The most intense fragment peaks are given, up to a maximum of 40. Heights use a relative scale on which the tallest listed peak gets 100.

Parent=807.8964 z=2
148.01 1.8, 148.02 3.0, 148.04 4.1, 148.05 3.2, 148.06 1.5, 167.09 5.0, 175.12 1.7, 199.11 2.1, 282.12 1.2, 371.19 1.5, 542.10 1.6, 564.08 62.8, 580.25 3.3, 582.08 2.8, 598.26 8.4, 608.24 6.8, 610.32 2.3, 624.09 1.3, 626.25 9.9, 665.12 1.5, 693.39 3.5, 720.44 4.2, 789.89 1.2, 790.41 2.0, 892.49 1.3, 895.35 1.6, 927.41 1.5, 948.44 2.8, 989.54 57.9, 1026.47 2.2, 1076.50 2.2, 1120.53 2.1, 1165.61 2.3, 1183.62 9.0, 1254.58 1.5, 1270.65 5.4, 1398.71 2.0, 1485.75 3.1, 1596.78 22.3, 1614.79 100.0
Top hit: ESQSH[Carbamidomethyl]PGDFVLSVR (prob. 90%)
PTMs: carbamidomethylation on H5
Chemical formula: C69H107N21O24
Calculated monoisotopic mass: 1613.7798 Da
Precursor error: -1.0 ppm
Bond coverage: 9 of 13
Protein: Tyrosine-protein phosphatase non-receptor type 11 (PTPN11, Q06124)
Protein's organism: Homo sapiens
Stretches of unproven order: G7-D8, F9-L11, S12-V13
Fragment annotation:
ion	m/z
y1 +R	175.12
y6	720.44
y8 +GD	892.49
y9 +P	989.54
y10 +H[Carbamidomethyl]	1183.62
y11 +S	1270.65
y12 +Q	1398.71
y13 +S	1485.75
b5	626.25
b8 +PGD	895.35
b11 +FVL	1254.58
y10-H2O	1165.61
b5-H2O	608.24
a5	598.26
p	1614.79

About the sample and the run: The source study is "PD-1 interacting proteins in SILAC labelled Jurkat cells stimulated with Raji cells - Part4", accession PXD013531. In terms of species, the sample is from Homo sapiens. The sample: strain: Jurkat T cells with heavy-labelled Raji B cells; material: PD-1-OST affinity-purified complexes from cell lysate; extract: Strep-Tactin affinity purification. The protease here was trypsin. The experiment used Orbitrap Fusion Lumos as its mass spectrometer. Charge deconvolution was applied to those fragments whose charge was readable.